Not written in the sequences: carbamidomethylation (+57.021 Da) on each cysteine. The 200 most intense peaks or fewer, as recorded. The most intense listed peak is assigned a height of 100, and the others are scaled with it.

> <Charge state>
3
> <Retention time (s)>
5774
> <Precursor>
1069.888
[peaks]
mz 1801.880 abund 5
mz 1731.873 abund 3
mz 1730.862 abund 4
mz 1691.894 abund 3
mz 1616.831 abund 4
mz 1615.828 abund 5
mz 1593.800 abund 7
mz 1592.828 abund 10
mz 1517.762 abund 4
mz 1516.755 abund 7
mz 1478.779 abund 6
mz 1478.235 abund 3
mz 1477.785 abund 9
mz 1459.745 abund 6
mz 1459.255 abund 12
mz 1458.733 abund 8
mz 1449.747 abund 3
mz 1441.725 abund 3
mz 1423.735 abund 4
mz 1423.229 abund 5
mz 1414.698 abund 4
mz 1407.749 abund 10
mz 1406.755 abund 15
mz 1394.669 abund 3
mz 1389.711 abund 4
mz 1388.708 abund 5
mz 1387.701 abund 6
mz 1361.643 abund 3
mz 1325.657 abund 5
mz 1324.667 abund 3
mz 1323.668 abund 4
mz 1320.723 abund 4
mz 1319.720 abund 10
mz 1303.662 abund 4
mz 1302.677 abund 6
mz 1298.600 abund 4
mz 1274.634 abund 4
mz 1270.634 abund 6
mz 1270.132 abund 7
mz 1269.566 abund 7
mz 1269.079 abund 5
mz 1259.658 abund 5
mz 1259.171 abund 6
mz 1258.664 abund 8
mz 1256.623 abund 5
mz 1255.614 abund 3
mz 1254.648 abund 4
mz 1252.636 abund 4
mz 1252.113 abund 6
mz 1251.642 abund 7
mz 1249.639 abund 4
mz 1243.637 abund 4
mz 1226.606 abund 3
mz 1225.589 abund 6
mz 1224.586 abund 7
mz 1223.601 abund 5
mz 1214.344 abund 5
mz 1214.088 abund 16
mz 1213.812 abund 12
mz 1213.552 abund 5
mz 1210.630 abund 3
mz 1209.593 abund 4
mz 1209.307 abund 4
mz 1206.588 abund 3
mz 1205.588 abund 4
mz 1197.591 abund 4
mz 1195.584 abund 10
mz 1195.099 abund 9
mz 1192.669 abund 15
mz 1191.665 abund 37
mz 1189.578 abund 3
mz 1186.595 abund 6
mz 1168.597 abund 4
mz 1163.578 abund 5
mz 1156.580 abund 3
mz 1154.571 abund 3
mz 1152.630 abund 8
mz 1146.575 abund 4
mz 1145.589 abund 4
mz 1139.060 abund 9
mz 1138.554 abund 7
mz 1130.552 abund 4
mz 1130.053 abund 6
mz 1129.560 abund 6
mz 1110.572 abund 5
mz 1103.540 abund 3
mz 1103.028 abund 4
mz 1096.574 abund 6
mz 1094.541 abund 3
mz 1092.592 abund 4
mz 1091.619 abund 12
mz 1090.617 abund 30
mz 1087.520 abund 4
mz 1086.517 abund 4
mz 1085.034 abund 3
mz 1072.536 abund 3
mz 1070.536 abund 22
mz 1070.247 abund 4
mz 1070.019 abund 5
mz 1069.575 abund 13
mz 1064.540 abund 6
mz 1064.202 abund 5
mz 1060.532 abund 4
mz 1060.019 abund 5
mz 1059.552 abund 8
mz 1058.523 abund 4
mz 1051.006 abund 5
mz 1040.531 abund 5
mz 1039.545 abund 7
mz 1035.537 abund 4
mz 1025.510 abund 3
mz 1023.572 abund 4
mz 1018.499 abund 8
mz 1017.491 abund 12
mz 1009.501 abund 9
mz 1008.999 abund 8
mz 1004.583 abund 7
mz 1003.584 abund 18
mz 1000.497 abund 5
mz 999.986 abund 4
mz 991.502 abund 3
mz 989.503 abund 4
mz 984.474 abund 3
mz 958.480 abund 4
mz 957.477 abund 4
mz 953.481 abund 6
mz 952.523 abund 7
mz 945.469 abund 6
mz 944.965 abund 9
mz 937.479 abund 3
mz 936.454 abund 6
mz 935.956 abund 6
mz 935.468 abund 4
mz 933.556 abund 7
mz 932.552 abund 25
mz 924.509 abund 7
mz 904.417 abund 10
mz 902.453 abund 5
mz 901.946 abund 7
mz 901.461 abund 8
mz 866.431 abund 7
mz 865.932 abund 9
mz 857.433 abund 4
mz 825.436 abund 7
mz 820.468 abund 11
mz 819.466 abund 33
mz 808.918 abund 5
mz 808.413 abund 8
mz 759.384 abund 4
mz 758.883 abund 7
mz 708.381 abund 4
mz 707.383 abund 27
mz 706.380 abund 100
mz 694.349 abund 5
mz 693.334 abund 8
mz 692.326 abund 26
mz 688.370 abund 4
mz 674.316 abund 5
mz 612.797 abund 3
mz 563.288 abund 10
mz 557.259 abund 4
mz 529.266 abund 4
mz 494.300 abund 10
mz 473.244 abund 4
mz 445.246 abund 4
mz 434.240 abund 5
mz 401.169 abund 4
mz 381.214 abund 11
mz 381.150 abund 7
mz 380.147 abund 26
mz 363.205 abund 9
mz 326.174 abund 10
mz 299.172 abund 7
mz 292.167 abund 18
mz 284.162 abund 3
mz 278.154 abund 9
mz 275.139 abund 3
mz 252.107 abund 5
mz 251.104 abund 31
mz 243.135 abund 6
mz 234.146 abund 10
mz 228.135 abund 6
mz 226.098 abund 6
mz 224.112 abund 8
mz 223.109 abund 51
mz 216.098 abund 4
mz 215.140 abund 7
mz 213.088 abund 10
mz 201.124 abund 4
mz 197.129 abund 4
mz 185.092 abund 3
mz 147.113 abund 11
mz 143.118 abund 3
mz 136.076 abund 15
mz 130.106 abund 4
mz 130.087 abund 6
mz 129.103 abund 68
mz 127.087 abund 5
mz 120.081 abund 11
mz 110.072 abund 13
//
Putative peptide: YKAAEEPDIKELEVDASQTSALLPDLFSK, almost certain
Modifications: none; Monoisotopic mass: 3206.6235 Da; From protein: Collagen alpha-1(XII) chain isoform X1 (COL12A1, A0ABM5GDJ7); Organism: Pogona vitticeps; Measured neutral mass: 3206.642 Da
Peak labels:
706.380  y6
129.103  y1-H2O
1191.665  y11
819.466  y7
1090.617  y10
707.383  y6 isotope
692.326  b6
932.552  y8
1003.584  y9
292.167  b2
1406.755  y13
1192.669  y11 isotope
136.076  immonium Y
1017.491  b9
1091.619  y10 isotope
381.214  y3
120.081  immonium F
820.468  y7 isotope
147.113  y1
1592.828  y15
1319.720  y12
494.300  y4
563.288  b5
904.417  b8
234.146  y2
1407.749  y13 isotope
213.088  internal PD
326.174  internal PDI
944.965  b17++
363.205  b3
1477.785  y14
1195.099  b22++
865.932  b15++
1009.501  b18++ isotope
1139.060  b21++ isotope
1152.630  y21++
1018.499  b9 isotope
1008.999  b18++
901.461  b16++
1258.664  y23++
808.413  b14++
1458.733  y27++
693.334  b6 isotope
1516.755  b13
215.140  internal EL-CO
866.431  b15++ isotope
758.883  b13++
1138.554  b21++
1004.583  y9 isotope
1251.642  b23++
933.556  y8 isotope
1129.560  b21-H2O++
945.469  b17++ isotope
1130.053  b21-H2O++ isotope
1259.171  y23++ isotope
936.454  b17-H2O++ isotope
935.956  b17-H2O++
130.087  y1-NH3
243.135  internal EL
1478.779  y14 isotope
1186.595  b22-NH3++
1387.701  b12
1064.540  prec-NH3+++ isotope
1256.623  b11-H2O
1000.497  b18-H2O++ isotope
674.316  b6-H2O
434.240  b4
1051.006  b19-NH3++
1615.828  b14
808.918  b14++ isotope
1388.708  b12 isotope
1064.202  prec-NH3+++
1423.229  y26++
1801.880  b16
1130.552  b21-H2O++ 2nd isotope
688.370  y6-H2O
999.986  b18-H2O++
1145.589  b10
989.503  a9
1274.634  b11
1517.762  b13 isotope
1423.735  y26++ isotope
473.244  internal PDLF
1320.723  y12 isotope
759.384  b13++ isotope
1103.028  b20++
708.381  y6 2nd isotope
1389.711  b12 2nd isotope
1414.698  y26-NH3++
401.169  internal AAEE
1616.831  b14 isotope
130.106  y1-H2O isotope
1730.862  b15
216.098  internal SQ
185.092  internal PD-CO
1731.873  b15 isotope
1691.894  y16
275.139  b2-NH3
1449.747  y27-H2O++

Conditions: Species in the dataset: Anolis carolinensis and Pogona vitticeps. Sample conditions: material: back skin. Digestion was done with trypsin. Spectra were acquired by HCD fragmentation; the instrument was Orbitrap Exploris 480.